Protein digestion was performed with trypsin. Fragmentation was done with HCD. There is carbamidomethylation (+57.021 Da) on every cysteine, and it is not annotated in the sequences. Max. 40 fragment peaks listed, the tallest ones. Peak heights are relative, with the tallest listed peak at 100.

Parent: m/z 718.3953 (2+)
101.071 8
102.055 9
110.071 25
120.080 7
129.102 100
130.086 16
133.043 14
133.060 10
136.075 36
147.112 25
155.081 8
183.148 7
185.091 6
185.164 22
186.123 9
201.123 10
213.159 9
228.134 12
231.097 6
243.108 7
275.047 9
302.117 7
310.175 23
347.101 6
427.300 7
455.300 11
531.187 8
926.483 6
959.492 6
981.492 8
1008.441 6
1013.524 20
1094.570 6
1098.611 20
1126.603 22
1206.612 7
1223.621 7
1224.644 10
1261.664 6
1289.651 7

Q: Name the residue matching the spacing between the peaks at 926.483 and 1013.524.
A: The observed gap, 87.041, agrees with the residue mass of serine (S), 87.032.

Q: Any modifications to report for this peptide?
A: Modifications to report: none.

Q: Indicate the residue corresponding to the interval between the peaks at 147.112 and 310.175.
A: The residue mass of tyrosine (Y) is 163.063, which matches the gap of 163.063.

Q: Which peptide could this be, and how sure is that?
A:
* LVEGERIESIYK: confident

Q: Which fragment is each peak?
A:
102.06  immonium E
129.10  y1-H2O
130.09  y1-NH3
136.08  immonium Y
147.11  y1
185.16  a2
213.16  b2
310.18  y2
926.48  b8
1013.52  b9
1094.57  y9
1098.61  a10
1126.60  b10
1206.61  y10-NH3
1223.62  y10
1289.65  b11

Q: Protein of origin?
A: Uncharacterized protein YozO (yozO, O31847), residues 19 to 30.

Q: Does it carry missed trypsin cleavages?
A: 1 found, after R6.

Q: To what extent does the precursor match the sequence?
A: Using the theoretical m/z of 718.3932, one obtains an error of +2.9 ppm.